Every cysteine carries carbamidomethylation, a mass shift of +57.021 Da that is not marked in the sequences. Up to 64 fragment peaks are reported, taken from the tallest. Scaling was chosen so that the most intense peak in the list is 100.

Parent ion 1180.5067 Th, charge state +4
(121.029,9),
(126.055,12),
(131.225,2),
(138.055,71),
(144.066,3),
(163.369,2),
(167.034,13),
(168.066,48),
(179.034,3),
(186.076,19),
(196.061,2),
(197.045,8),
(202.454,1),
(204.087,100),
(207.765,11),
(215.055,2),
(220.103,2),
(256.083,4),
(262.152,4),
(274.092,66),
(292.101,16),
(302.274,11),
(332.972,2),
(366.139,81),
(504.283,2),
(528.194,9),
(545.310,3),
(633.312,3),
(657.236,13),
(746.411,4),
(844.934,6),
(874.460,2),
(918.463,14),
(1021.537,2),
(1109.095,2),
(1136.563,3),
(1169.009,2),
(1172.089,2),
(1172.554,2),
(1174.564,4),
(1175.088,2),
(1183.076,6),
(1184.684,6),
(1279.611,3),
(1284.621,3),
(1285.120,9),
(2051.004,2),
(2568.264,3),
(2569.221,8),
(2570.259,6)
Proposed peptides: {"AALAAFNAQNNGSNFQLEEISR carrying about 2353 Da of N-glycan of unsettled composition, taking the precursor as the M+1 isotope peak": 0.90}
Assignments:
m/z 262.152: y2
m/z 504.283: y4
m/z 633.312: y5
m/z 746.411: y6
m/z 874.460: y7
m/z 1021.537: y8
m/z 1279.611: y11
m/z 545.310: b6
m/z 138.055: HexNAc fragment oxonium
m/z 144.066: HexNAc fragment oxonium
m/z 168.066: HexNAc-2H2O oxonium
m/z 186.076: HexNAc-H2O oxonium
m/z 204.087: HexNAc oxonium
m/z 366.139: HexHexNAc oxonium
m/z 528.194: Hex2HexNAc oxonium
m/z 1183.076: Y0 2+
m/z 1284.621: Y1 2+
m/z 2568.264: Y1
m/z 1285.120: Y1 2+ iso1

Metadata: The biological material was derived from Homo sapiens. Sample conditions: material: sural nerve. Protein cleavage by trypsin. Tandem mass spectra were obtained on Q Exactive HF by means of HCD fragmentation.